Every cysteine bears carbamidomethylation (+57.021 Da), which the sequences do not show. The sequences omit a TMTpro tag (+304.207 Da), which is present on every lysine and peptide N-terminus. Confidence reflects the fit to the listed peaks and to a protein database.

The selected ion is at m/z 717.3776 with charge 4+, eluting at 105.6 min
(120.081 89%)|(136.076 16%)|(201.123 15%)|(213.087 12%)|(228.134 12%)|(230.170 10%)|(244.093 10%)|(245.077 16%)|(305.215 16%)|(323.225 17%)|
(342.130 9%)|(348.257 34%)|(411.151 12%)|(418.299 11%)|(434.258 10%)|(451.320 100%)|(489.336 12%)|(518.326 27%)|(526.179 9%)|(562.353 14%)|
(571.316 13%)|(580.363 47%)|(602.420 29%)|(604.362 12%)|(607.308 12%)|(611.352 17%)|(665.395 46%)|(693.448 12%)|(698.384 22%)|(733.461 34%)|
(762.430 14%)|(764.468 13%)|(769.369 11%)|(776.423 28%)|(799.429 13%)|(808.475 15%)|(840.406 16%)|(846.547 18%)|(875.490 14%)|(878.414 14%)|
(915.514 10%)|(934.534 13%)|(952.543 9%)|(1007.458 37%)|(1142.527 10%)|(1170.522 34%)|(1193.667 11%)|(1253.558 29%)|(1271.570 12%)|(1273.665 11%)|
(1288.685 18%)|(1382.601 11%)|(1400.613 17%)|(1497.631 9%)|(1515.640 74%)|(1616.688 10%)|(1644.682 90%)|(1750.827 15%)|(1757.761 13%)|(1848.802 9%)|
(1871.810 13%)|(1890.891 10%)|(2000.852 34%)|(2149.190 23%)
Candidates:
  LALMLNDM[+15.9949]ELVEDIFTSCK, secure, 99%
PTMs: oxidation on M8
Molecular formula: C113[13C]14H210N24[15N]4O39S3
Theoretical neutral mass: 2865.4823 Da
Precursor error: -0.4 ppm
Intensity explained: 26%
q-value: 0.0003
Source protein: 26S proteasome non-ATPase regulatory subunit 2 (Psmd2, Q4FZT9)
Location: 268-286
Taxon: Rattus norvegicus
Labelled peaks: imm F at 120.081, cleaved tag at 305.215, b1+ at 418.299, y1+ at 451.320, b2+ at 489.336, b3+ at 602.420, y2+ at 611.352, y3+ at 698.384, b4+ at 733.461, y4+ at 799.429, b5+ at 846.547

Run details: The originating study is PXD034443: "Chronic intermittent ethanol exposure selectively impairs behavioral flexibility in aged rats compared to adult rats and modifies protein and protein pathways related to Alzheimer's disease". The sample was sourced from Rattus norvegicus. The sample: material: hippocampus; time: aged (70 weeks old at start); tmt mix: ethanol gavage and water gavage rats; fraction: 7. The protease here was trypsin. Mass spectrometer: Q Exactive HF.